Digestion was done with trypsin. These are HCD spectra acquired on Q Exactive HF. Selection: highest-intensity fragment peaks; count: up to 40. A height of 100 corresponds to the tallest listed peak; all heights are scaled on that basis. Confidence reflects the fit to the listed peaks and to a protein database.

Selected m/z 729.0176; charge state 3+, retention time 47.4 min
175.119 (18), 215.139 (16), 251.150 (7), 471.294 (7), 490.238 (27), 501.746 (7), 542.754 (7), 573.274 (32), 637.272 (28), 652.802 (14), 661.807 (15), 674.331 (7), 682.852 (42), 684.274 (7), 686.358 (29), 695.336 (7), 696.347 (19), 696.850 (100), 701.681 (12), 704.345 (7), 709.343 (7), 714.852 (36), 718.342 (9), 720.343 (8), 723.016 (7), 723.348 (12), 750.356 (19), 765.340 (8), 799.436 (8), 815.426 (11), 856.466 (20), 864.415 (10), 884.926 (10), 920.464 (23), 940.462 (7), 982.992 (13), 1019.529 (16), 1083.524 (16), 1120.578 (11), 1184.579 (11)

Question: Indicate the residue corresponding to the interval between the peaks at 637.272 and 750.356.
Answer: The gap amounts to 113.084; the matching residue is leucine or isoleucine (L/I) at residue mass 113.084.

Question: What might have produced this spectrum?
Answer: {"ELM[Oxidation]THHVHTYGLIM[Oxidation]GGSNR": "near certain"}

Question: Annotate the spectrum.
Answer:
175.119 → y1
215.139 → a2
490.238 → y5
542.754 → b9-18^2+
573.274 → y6-64
637.272 → y6
652.802 → b11-18^2+
661.807 → b11^2+
686.358 → y7-64
709.343 → b12-18^2+
718.342 → b12^2+
723.016 → prec-18^3+
723.348 → prec-17^3+
750.356 → y7
765.340 → b6
856.466 → y9-64
864.415 → b7
920.464 → y9
1019.529 → y10-64
1083.524 → y10
1120.578 → y11-64
1184.579 → y11